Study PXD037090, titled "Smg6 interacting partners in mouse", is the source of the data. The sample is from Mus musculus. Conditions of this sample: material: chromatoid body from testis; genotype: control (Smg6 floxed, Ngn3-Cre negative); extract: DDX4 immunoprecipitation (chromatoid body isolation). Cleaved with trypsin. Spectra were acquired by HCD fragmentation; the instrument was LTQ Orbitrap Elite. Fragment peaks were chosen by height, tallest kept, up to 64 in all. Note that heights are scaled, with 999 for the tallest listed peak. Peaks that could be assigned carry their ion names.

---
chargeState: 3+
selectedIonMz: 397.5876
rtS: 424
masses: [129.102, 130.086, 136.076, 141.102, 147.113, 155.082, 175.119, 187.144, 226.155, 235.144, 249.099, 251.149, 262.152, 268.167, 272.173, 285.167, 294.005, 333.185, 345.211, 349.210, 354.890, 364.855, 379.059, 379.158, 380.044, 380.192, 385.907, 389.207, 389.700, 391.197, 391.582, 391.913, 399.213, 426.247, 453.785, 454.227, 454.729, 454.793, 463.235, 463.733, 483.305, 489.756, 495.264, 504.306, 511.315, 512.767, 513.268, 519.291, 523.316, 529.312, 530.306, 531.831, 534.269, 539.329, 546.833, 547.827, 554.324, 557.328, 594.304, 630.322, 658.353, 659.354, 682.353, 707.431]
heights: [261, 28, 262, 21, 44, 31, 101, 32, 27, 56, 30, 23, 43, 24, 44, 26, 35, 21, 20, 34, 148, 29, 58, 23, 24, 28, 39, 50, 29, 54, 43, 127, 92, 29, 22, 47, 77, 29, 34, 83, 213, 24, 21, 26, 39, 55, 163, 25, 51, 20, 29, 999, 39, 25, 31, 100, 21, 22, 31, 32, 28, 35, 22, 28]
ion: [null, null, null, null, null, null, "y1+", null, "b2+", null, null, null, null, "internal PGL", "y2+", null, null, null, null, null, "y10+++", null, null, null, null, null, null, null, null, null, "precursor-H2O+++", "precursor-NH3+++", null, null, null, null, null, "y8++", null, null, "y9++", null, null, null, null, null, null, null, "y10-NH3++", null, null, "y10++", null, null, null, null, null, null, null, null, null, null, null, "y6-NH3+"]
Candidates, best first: {"KPGLAPARKPR": 0.99}
Modifications: none | Chemical formula: C53H95N19O12 | Precursor error: +0.2 ppm | Explained intensity: 43% | Observed mass: 1189.741 Da | Order taken from the database: L4-K9